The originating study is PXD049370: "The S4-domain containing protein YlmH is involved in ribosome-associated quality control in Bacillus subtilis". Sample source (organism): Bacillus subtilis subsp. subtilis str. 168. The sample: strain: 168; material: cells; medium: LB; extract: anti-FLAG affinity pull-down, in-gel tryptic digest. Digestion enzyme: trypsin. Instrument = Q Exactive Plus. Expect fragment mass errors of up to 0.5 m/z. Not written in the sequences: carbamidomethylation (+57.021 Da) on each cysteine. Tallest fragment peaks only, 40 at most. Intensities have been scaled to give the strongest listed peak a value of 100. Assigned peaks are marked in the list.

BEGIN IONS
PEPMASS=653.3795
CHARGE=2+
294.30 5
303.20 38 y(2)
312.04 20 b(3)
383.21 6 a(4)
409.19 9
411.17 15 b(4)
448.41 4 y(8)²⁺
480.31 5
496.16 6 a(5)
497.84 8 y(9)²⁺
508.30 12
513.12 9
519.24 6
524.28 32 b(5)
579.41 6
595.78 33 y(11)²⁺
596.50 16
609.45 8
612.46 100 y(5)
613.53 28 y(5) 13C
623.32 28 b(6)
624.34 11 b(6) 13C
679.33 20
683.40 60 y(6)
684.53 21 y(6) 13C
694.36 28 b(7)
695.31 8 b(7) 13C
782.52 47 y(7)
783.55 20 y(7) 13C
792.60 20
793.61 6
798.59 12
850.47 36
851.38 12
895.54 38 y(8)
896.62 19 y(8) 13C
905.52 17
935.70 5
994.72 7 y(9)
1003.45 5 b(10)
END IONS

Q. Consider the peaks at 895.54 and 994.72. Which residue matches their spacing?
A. It works out to 99.18, which fits valine (V) (residue mass 99.07).

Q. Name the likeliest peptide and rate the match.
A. DPVVLVAPPDKR
P(correct): 0.99

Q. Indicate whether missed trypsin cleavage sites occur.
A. Missed sites: 1, after K11.